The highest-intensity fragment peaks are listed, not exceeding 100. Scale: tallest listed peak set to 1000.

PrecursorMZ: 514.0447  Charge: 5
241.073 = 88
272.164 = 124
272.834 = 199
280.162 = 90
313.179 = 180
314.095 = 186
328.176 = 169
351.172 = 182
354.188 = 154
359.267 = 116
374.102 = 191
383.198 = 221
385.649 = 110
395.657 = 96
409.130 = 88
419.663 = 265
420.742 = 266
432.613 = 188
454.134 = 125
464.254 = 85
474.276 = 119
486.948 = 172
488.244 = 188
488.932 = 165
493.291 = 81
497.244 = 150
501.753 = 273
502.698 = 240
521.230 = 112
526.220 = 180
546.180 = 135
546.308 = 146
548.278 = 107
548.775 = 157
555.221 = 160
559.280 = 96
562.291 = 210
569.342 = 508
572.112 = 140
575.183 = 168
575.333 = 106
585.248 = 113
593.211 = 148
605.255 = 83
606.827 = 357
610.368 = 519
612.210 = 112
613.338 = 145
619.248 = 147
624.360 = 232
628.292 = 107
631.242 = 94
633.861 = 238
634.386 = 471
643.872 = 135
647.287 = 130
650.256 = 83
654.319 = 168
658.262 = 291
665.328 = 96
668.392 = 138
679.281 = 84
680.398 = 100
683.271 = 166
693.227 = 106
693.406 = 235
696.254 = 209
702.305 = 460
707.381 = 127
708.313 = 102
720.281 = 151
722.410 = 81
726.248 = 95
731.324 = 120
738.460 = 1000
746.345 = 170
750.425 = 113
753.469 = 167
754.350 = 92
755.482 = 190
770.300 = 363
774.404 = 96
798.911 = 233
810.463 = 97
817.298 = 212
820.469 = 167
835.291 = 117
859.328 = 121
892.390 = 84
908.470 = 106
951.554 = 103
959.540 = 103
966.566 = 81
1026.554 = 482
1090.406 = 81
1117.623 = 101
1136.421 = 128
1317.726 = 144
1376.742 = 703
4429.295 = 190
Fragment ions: 359.267 = y3+ +VIK, 610.368 = y6+ +GGH, 738.460 = y7+ +K, 966.566 = y9+ +DL, 798.911 = y15++, 770.300 = b6+, 385.649 = b6++, 624.360 = y12-H2O++, 1376.742 = y13-H2O+
Assignment: SYKM[Oxidation]EDEADSEEGLDLKGGHVIK
Certainty: very likely
Calculated monoisotopic mass: 2565.1905 Da | Precursor error: -1.3 ppm | Explained intensity: 19% | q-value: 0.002 | Neutral mass: 2565.187 Da

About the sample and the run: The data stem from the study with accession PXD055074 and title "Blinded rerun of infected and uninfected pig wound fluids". In terms of species, the sample is from Sus scrofa domesticus. Protein digestion was performed with trypsin. The mass spectrometer was timsTOF HT.